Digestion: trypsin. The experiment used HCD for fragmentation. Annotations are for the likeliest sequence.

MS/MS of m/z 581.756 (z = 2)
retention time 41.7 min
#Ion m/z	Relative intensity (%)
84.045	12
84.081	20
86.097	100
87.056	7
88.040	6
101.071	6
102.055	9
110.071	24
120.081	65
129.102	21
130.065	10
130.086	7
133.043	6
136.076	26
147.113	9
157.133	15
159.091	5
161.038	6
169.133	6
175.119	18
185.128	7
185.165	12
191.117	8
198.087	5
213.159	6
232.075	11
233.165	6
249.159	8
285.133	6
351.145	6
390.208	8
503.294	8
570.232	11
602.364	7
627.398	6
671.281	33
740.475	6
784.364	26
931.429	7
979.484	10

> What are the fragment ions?
175.12 y(1) +R; 570.23 y(4) +YCE; 671.28 y(5) +T; 784.36 y(6) +L; 931.43 y(7) +F; 161.04 b(2) +GC; 232.08 b(3) +A; 133.04 a(2); 84.05 imm(E-H2O); 86.10 imm(L/I); 102.06 imm(E); 120.08 imm(F); 136.08 imm(Y)

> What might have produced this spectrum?
GCAFLTYCER, probability 99%